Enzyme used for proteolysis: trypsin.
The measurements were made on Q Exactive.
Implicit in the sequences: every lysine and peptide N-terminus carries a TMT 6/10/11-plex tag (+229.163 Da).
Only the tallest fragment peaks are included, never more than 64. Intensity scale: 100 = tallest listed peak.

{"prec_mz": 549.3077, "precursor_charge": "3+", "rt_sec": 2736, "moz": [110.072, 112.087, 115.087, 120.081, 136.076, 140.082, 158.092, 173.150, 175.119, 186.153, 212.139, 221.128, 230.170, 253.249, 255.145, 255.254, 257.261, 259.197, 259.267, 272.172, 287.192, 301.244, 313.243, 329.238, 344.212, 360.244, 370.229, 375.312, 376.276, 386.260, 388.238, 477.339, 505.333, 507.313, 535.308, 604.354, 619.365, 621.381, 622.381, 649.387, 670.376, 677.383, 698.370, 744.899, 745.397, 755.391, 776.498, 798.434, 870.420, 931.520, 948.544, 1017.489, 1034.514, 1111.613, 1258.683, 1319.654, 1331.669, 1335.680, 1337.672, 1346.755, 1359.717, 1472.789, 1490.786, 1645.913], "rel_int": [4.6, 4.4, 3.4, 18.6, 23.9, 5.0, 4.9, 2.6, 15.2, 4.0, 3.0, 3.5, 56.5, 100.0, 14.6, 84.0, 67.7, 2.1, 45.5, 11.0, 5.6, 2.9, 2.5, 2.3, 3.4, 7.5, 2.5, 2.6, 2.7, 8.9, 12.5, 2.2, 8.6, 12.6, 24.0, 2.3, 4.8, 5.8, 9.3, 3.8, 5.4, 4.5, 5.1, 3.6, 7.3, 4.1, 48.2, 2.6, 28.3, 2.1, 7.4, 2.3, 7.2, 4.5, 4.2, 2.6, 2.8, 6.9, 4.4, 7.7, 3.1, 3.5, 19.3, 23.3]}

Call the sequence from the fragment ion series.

Neutral mass 1644.901 Da (precursor m/z 549.3077, 3+).

y ions, from the C-terminus, starting at water plus a proton (19.018):
y1 175.119: +156.101 = R
y2 272.172: +97.053 = P
y4 776.498: +504.326 = a mass that would fit F + K(+229.16)
y6 948.544: +172.046 = a mass that would fit D + G
y7 1111.613: +163.069 = Y
y8 1258.683: +147.070 = F
y9 1359.717: +101.034 = T
From the final y ion to the full peptide (MH+): 286.19 = G with the terminal +229.16

b series | from N-terminus | start H+ (1.007):
b1 287.192: +286.185 = G with the terminal +229.16
b2 388.238: +101.046 = T
b3 535.308: +147.070 = F
b4 698.370: +163.062 = Y
b5 755.391: +57.021 = G
b6 870.420: +115.029 = a gap consistent with D
b7 1017.489: +147.069 = F
From: last b ion; to: whole peptide (MH+ - H2O); difference: 610.41 = an open gap

From b 1017.489, y 272.172 and the neutral mass: 357.25 = K(+229.16)

Together the steps give GTFYG<115.029>FKPR, with each open stretch written as its mass.

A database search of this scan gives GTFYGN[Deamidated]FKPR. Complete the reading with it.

The gap of 115.029 is N[Deamidated], calculated 115.027.
Peptide mass: 1644.903 Da (calculated).

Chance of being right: 99%
Peaks accounted for: 230.17 (whole tag), 776.50 (y4), 870.42 (b6), 535.31 (b3), 136.08 (imm(Y)), 1645.91 (p), 120.08 (imm(F)), 175.12 (y1), 255.15 (y2-NH3), 507.31 (a3), 388.24 (b2), 272.17 (y2), 360.24 (a2), 948.54 (y6), 287.19 (b1), 670.38 (a4), 698.37 (b4), 158.09 (y1-NH3), 677.38 (internal GN[Deamidated]FK), 1111.61 (y7), 112.09 (imm(R-NH3)), 1258.68 (y8), 755.39 (b5), 1359.72 (y9), 370.23 (b2-H2O), 1017.49 (b7), 931.52 (y6-NH3), 259.20 (a1)